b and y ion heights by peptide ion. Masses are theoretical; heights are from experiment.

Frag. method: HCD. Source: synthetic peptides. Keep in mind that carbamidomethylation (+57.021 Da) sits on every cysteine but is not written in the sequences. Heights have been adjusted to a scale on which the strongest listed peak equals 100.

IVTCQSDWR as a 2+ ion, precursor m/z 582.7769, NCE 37
```text
m=361.20 i=100 [y2]
m=952.39 i=64 [y7]
m=213.16 i=23 [b2]
m=691.32 i=22 [y5]
m=851.35 i=19 [y6]
m=175.12 i=17 [y1]
m=563.26 i=13 [y4]
m=1051.46 i=10 [y8]
m=314.21 i=3 [b3]
m=426.18 i=3 [y6^2]
m=476.23 i=3 [y3]
```

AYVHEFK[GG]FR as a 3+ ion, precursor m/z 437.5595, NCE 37
```text
m=840.44 i=100 [y5]
m=711.39 i=69 [y4]
m=489.25 i=51 [y6^2]
m=175.12 i=38 [y1]
m=977.50 i=23 [y6]
m=322.19 i=22 [y2]
m=564.33 i=17 [y3]
m=235.11 i=14 [b2]
m=471.24 i=11 [b4]
m=600.28 i=3 [b5]
```

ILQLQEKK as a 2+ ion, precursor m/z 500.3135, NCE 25
```text
m=773.45 i=100 [y6]
m=443.77 i=93 [y7^2]
m=227.18 i=69 [b2]
m=387.23 i=49 [y6^2]
m=645.39 i=42 [y5]
m=275.21 i=34 [y2]
m=355.23 i=31 [b3]
m=886.54 i=23 [y7]
m=147.11 i=18 [y1]
m=532.31 i=18 [y4]
m=725.42 i=11 [b6]
m=404.25 i=7 [y3]
m=468.32 i=6 [b4]
m=596.38 i=4 [b5]
m=853.51 i=3 [b7]
```